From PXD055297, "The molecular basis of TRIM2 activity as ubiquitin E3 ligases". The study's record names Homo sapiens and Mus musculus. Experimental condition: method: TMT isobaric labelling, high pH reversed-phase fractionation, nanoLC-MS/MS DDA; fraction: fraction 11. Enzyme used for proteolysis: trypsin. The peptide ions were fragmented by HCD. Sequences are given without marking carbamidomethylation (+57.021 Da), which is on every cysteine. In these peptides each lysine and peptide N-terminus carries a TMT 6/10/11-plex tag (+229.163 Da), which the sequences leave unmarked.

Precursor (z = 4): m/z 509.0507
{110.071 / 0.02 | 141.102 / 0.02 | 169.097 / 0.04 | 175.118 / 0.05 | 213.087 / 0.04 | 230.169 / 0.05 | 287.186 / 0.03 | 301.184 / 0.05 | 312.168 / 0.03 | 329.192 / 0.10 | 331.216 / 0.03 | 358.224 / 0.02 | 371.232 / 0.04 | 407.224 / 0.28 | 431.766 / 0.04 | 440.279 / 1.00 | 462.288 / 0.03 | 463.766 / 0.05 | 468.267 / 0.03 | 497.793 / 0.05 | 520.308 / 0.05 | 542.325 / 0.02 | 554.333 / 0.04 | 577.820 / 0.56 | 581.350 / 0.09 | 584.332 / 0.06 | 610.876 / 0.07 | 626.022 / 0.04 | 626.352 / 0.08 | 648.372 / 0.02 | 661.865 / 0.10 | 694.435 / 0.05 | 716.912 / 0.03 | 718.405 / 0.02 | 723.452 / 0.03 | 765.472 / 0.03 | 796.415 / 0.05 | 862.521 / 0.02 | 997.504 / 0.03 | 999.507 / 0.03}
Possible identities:
1. TNRPDIIDPAILRPGR [medium]
2. TNRPDILDPALLRPGR [very low]
3. TNRPDLLDPALLRPGR [very low]
Ion assignments, assuming the first:
int PA-CO	141.102
int PA	169.097
y1	175.118
int PD	213.087
intact tag	230.169
b3++	301.184
y3-NH3	312.168
y3	329.192
b1	331.216
b5++	407.224
y8-NH3++	431.766
y8++	440.279
b6++	463.766
y4-NH3	468.267
y9++	497.793
b7++	520.308
y10++	554.333
b8++	577.820
y5-NH3	581.350
b3-NH3	584.332
y11++	610.876
b9++	626.352
b10++	661.865
y6-NH3	694.435
y13++	716.912
b11++	718.405
y7-NH3	765.472
b5-NH3	796.415
y8-NH3	862.521